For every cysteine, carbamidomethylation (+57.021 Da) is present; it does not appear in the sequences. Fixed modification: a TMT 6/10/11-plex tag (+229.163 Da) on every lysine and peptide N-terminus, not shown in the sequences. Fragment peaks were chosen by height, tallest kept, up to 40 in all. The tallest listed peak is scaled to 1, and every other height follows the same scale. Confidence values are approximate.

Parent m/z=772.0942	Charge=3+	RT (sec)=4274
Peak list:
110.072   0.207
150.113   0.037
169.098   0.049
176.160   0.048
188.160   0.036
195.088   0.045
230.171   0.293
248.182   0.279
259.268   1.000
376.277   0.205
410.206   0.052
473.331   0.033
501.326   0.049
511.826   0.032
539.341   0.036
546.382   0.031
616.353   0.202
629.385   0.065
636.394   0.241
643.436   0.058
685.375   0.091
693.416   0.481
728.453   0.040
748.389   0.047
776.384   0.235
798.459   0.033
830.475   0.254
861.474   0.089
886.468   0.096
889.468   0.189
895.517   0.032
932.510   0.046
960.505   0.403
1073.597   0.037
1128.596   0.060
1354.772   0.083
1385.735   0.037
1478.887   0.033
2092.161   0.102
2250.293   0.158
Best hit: TGIDCLAPALGSVHGPYK
Match probability: 0.99
Modifications: only the fixed ones; Elemental formula: C98[13C]8H170N24[15N]2O29S; Mass error: +2.2 ppm; Matched intensity: 60%; Bond coverage: 13 of 17; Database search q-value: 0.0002; Protein match: Probable fructose-bisphosphate aldolase (fbaA, P13243); Position in protein: 168-185; Observed mass: 2313.261 Da
Ions assigned: 693.416 [y4] | 960.505 [b7] | 230.171 [cleaved tag] | 830.475 [y5] | 636.394 [y3] | 776.384 [b5] | 110.072 [imm. H] | 376.277 [y1] | 616.353 [b4] | 889.468 [b6] | 861.474 [a6] | 1354.772 [y11] | 1128.596 [b9] | 169.098 [internal AP] | 501.326 [b3] | 748.389 [a5] | 932.510 [a7] | 195.088 [internal HG] | 1073.597 [y8] | 1385.735 [b12] | 539.341 [y2] | 473.331 [a3]

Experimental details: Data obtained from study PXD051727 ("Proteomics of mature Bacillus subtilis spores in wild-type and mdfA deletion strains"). Source species: Bacillus subtilis PY79. Digestion: trypsin. Spectrometer: Orbitrap Fusion.